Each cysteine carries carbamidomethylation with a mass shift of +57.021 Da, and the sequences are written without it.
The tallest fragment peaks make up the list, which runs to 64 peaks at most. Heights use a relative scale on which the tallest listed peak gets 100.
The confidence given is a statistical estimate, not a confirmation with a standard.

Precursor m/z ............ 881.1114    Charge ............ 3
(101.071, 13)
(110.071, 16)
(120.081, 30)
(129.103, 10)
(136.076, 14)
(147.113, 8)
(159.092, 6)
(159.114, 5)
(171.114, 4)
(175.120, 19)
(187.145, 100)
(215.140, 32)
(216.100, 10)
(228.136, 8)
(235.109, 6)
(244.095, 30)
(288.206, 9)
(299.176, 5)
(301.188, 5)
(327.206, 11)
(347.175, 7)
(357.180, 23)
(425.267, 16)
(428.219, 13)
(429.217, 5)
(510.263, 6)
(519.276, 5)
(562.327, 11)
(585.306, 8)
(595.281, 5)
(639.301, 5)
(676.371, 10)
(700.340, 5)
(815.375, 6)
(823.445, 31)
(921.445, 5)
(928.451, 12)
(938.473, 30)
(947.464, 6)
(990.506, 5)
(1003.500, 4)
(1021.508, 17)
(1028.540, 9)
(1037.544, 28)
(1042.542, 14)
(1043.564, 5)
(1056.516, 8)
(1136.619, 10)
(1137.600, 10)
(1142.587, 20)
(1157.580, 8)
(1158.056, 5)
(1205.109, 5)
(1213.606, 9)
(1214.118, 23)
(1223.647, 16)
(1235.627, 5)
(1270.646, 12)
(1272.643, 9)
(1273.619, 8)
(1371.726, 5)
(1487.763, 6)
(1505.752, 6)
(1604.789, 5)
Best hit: TILDDLRAEDQFSVVDFNHHIR isolated at M+1 (confidence 98%)
Chemical formula: C116H178N34O37
Protein match: Inter-alpha-trypsin inhibitor heavy chain H2 isoform X1 (ITIH2, A0A6J2CZC3)
Explained peaks: {"101.071": "immonium Q", "110.071": "immonium H", "120.081": "immonium F", "175.120": "y1", "187.145": "a2", "215.140": "b2", "216.100": "int. DQ-CO", "244.095": "int. DQ", "288.206": "y2", "425.267": "y3", "510.263": "y8-H2O++", "519.276": "y8++", "562.327": "y4", "676.371": "y5", "823.445": "y6", "921.445": "y7-NH3", "938.473": "y7", "1037.544": "y8", "1136.619": "y9", "1142.587": "b10", "1205.109": "y20-NH3++", "1213.606": "y20++", "1214.118": "y20++ 13C", "1223.647": "y10", "1270.646": "b11"}

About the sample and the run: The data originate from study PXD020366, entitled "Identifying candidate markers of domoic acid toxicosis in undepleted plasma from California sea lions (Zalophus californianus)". Sampled organism(s): Zalophus californianus. The sample: material: plasma, undepleted. The proteins underwent trypsin digestion. Acquisition instrument: Orbitrap Fusion Lumos.